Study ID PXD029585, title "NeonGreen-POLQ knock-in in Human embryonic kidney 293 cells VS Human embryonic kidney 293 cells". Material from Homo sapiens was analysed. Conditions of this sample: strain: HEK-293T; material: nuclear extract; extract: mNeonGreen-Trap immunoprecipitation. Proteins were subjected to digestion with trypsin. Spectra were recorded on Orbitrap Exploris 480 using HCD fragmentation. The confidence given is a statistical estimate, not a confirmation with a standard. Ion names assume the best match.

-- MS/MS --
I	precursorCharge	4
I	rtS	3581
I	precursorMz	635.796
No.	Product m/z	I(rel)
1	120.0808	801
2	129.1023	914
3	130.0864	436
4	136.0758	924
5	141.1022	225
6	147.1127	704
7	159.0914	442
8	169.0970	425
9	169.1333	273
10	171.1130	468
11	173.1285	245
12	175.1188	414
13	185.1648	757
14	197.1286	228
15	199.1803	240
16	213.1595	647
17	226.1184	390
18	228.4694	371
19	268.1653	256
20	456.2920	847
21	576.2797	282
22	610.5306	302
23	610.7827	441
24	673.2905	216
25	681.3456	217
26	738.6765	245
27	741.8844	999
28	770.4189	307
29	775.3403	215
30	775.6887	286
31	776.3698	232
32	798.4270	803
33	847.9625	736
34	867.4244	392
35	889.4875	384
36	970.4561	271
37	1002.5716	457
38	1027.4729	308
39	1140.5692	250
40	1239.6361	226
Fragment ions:
ion	m/z
y_1 +K	147.1127
y_5	681.3456
y_6 +W	867.4244
y_8^2 +FH	576.2797
y_18^3	738.6765
y_1-H2O	129.1023
y_1-NH3	130.0864
a_2	171.1130
immonium F	120.0808
immonium Y	136.0758
immonium W	159.0914
Peptide call: TPQSSTSSVQRDDFHWEEYLK
Conf.: 90%
Chemical formula: C111H162N30O39 | Monoisotopic mass: 2539.1615 Da | Intensity explained: 33% | Backbone bonds with an ion: 5 of 20 | Source protein: Sex comb on midleg-like protein 2 (SCML2, Q9UQR0) | Position in protein: 20-40 | Organism: Homo sapiens | Observed mass: 2539.155 Da | Order not fixed by the main ion series: T1-Q3, S4-D13, F14-H15, E17-L20